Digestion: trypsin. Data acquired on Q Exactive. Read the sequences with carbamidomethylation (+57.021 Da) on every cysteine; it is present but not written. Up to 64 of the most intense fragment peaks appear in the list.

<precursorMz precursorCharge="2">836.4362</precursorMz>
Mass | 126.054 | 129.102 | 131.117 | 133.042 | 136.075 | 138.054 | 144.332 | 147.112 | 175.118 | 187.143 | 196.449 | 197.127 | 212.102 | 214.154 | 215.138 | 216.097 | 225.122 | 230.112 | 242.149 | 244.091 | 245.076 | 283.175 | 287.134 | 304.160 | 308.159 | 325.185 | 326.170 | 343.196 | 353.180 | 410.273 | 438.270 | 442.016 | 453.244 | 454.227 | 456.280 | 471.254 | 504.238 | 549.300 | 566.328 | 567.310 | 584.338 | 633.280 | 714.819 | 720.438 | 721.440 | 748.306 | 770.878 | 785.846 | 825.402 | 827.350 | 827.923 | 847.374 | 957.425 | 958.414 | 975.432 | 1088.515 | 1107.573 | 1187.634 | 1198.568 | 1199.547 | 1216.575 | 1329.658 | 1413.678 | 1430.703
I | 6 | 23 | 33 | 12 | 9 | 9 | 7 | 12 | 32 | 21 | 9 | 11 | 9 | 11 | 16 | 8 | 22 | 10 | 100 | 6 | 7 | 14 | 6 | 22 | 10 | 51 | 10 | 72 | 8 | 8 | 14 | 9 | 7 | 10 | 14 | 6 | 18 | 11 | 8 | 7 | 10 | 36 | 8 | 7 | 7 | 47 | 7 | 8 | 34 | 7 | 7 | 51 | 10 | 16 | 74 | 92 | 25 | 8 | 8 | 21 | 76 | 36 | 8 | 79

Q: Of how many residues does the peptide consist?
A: 14 residues in total.

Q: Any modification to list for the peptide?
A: The answer is no.

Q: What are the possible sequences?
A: IQTLQLQVDEAEER (confidence 90%)

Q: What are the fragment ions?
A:
175.118 → y1
187.143 → internal TL-CO
197.127 → internal TL-H2O
212.102 → internal QT-H2O
214.154 → a2
215.138 → internal TL
225.122 → b2-NH3
230.112 → internal QT
242.149 → b2
245.076 → internal DE
287.134 → y2-NH3
304.160 → y2
325.185 → b3-H2O
326.170 → b3-NH3
343.196 → b3
438.270 → b4-H2O
456.280 → b4
471.254 → internal QTLQ
504.238 → y4
566.328 → b5-H2O
567.310 → b5-NH3
584.338 → b5
633.280 → y5
748.306 → y6
770.878 → y13-H2O++
847.374 → y7
957.425 → y8-H2O
958.414 → y8-NH3
975.432 → y8
1088.515 → y9
1198.568 → y10-H2O
1199.547 → y10-NH3
1216.575 → y10
1329.658 → y11
1413.678 → y12-NH3
1430.703 → y12

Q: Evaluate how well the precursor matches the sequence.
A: By calculation the m/z is 836.4310, which means an error of +6.2 ppm.